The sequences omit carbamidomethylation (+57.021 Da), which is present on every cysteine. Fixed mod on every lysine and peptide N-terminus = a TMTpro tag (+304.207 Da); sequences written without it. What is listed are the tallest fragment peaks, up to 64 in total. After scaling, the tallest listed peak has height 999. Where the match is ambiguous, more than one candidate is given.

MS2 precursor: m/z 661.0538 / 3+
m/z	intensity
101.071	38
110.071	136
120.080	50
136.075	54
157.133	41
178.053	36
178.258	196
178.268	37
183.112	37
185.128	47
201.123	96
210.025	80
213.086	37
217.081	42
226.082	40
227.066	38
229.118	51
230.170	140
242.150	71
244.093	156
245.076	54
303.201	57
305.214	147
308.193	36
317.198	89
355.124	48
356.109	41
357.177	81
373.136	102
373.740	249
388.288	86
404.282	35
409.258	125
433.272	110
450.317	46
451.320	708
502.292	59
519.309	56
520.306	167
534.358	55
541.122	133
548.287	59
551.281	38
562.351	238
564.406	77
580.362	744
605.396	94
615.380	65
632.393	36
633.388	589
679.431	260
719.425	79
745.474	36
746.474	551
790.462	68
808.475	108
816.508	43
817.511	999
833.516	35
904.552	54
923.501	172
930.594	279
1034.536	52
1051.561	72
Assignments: 101.071 immonium Q, 157.133 internal-LA-CO, 183.112 internal-SI-H2O, 185.128 internal-LA, 201.123 internal-SI, 217.081 internal-N(deam)E-CO, 227.066 internal-N(deam)E-H2O, 229.118 internal-EV, 242.150 internal-IQ, 244.093 internal-QN(deam), 245.076 internal-N(deam)E, 305.214 tag ion, 355.124 internal-QN(deam)E-H2O, 357.177 internal-IQN(deam), 373.136 internal-QN(deam)E, 433.272 b(1), 451.320 y(1), 502.292 b(2)-H2O, 520.306 b(2), 562.351 y(2)-H2O, 580.362 y(2), 605.396 a(3), 615.380 b(3)-H2O, 633.388 b(3), 679.431 y(3), 746.474 b(4), 790.462 y(4)-H2O, 808.475 y(4), 817.511 b(5), 923.501 y(5), 930.594 b(6), 1034.536 y(6)-NH3, 1051.561 y(6)
Peptide candidates:
1) QSILAIQN(deam)EVEK | 99%
Mods: deamidation on N8 | Calculated mass: 1980.1389 Da | Mass error: +0.4 ppm | Intensity explained: 74% | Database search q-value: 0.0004 | Protein: Alpha-actinin-2 (Actn2, Q9JI91) | Species: Mus musculus | Neutral mass: 1980.140 Da

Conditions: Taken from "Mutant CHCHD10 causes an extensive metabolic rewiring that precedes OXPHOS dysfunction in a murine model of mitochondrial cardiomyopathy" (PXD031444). Species of origin: Mus musculus. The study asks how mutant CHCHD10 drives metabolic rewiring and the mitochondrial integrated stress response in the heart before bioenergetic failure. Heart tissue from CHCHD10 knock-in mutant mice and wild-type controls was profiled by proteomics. Conditions of this sample: material: heart. The sample was digested using trypsin. Fragment spectra were generated by HCD and measured on Orbitrap Fusion Lumos.